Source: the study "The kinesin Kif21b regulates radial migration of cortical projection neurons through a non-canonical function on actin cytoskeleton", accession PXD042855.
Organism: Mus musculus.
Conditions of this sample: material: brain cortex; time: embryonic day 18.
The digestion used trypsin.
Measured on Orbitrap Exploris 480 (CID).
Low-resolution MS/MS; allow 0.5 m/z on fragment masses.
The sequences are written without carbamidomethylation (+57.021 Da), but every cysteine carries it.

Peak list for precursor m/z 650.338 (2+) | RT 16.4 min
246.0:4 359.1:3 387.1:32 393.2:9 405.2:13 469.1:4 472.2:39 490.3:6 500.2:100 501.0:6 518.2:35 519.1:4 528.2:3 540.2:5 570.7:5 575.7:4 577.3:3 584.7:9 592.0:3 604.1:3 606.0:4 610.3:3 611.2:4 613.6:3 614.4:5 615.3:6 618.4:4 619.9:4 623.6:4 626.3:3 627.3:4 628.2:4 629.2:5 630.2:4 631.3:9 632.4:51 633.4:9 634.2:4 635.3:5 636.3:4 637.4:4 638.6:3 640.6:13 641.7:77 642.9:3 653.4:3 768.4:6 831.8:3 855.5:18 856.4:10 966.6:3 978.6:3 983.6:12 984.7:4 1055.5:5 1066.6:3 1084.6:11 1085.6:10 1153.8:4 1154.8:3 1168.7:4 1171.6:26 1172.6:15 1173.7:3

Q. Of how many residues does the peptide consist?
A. It has 11 residues.

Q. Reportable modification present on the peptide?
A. No, none.

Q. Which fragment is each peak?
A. 469.1 = y3 +FFR, 653.4 = y5 +LA, 768.4 = y6 +D, 855.5 = y7 +S, 983.6 = y8 +Q, 1084.6 = y9 +T, 1171.6 = y10 +S, 978.6 = b9, 966.6 = y8-NH3, 1066.6 = y9-H2O, 641.7 = precursor-H2O++, 856.4 = y7 13C, 984.7 = y8 13C, 1172.6 = y10 13C

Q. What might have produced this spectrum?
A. KSTQSDLAFFR
Conf.: confident